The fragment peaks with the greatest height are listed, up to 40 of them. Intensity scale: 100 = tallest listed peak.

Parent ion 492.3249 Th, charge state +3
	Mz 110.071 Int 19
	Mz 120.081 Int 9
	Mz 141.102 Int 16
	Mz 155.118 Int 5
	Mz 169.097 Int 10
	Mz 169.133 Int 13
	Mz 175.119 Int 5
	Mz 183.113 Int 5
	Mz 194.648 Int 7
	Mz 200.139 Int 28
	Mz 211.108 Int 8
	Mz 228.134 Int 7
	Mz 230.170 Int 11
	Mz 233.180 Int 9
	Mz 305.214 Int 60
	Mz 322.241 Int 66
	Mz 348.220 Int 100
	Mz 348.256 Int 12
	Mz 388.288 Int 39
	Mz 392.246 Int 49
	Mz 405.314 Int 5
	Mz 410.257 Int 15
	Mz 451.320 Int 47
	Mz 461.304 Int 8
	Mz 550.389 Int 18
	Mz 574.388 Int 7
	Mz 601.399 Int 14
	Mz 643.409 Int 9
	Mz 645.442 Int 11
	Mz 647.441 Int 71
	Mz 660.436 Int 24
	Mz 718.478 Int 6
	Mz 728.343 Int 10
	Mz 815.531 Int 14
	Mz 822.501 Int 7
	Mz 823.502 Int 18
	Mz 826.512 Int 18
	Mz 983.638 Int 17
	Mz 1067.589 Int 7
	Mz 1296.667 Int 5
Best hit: NLK[TMTpro]PAPVK[TMTpro]
Estimated confidence: confident
Modifications: a TMTpro tag on K3 and a TMTpro tag on K8
Elemental formula: C56[13C]14H121N13[15N]4O16
Mass error: +0.0 ppm
Matched intensity: 38%
Measured neutral mass: 1473.953 Da
Order not fixed by the main ion series: N1-L2
Peak assignments: 200.139 is a2 | 211.108 is b2-NH3 | 228.134 is b2 | 305.214 is tag ion | 451.320 is y1 | 550.389 is y2 | 601.399 is internal K[TMTpro]PA | 643.409 is b3-NH3 | 647.441 is y3 | 660.436 is b3 | 718.478 is y4 | 815.531 is y5

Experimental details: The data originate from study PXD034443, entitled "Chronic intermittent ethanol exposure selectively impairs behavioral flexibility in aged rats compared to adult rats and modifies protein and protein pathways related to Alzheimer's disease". Biological source: Rattus norvegicus. Digestion enzyme: trypsin. Instrument = Q Exactive HF.